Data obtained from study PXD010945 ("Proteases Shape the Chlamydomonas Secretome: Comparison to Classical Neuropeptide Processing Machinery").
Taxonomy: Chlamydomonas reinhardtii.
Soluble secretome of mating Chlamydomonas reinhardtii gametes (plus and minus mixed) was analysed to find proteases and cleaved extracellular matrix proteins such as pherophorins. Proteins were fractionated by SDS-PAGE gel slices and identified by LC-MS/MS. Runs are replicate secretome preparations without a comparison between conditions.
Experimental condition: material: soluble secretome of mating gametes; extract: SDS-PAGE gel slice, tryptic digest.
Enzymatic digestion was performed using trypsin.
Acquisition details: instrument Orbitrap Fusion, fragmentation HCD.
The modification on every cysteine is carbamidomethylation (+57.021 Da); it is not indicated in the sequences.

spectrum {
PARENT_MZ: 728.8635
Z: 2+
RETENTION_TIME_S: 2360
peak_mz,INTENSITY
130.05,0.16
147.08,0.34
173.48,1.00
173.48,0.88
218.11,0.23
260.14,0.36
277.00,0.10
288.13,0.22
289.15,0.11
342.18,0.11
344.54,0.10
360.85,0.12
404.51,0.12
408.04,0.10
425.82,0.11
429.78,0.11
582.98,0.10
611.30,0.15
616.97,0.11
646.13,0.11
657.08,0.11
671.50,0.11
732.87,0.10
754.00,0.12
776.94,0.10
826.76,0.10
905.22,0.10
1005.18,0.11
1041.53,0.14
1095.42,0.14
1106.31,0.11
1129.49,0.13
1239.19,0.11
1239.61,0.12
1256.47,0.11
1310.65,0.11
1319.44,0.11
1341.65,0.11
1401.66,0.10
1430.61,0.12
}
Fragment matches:
m/z 147.08: y1 +Q
m/z 218.11: y2 +A
m/z 289.15: y3 +A
m/z 1041.53: y10
m/z 288.13: b2 +TW
m/z 1239.61: b11
m/z 1310.65: b12 +A
m/z 130.05: y1-NH3
m/z 611.30: b11-H2O^2
m/z 260.14: a2
m/z 342.18: internal-NVQ
Ranked matches:
1. TWQGKPENVQAAQ: 80%